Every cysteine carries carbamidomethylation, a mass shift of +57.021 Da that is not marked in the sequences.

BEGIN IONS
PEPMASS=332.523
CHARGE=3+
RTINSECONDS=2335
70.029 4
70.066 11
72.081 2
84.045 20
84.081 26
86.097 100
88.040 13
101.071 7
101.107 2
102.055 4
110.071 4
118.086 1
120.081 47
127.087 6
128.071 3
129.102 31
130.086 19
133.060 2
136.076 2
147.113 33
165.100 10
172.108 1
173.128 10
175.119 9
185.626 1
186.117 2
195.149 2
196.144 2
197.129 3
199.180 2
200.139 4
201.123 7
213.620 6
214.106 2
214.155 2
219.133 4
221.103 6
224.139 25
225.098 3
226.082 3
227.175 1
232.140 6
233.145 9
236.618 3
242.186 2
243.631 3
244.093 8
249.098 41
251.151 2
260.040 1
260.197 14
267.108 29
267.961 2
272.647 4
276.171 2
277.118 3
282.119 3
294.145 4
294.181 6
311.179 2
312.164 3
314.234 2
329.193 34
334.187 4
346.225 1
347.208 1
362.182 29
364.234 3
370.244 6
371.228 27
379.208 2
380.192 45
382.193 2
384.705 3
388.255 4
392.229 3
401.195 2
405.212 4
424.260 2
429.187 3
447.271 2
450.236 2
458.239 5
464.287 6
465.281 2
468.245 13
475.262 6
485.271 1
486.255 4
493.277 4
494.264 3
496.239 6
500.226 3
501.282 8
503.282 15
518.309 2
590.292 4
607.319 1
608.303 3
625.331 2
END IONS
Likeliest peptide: EHLLDQLK
Reliability: 0.99
Alternative assignments: -
Elemental formula: C44H74N12O14
Calculated monoisotopic mass: 994.5447 Da
Matched intensity: 60%
From protein: Kinesin-like protein KIF11 (KIF11, P52732)
Protein positions: 945-952
Taxon: Homo sapiens
Observed mass: 994.547 Da
Peak annotations:
- 86.10: immonium L/I
- 380.19: b3
- 249.10: b2-H2O
- 147.11: y1
- 129.10: y1-H2O
- 362.18: b3-H2O
- 267.11: b2
- 371.23: y3-NH3
- 84.08: immonium K-NH3
- 84.05: immonium E-H2O
- 130.09: y1-NH3
- 503.28: y4
- 260.20: y2
- 88.04: immonium D
- 244.09: internal DQ
- 101.07: immonium Q
- 475.26: b4-H2O
- 370.24: y3-H2O
- 110.07: immonium H
- 493.28: b4
- 388.26: y3
- 590.29: b5-H2O
- 102.06: a1
- 486.26: y4-NH3
- 608.30: b5
- 364.23: internal HLL
- 243.63: y4-NH3++
- 186.12: y3-NH3++
- 199.18: internal LL-CO
- 251.15: internal HL
- 242.19: y2-H2O
- 101.11: immonium K
- 465.28: a4
- 485.27: y4-H2O
- 227.18: internal LL

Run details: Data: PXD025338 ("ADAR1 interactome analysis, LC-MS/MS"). The biological source of the sample is Homo sapiens. Digestion protease: trypsin. The mass spectrometer used was Q Exactive, with HCD as the fragmentation method.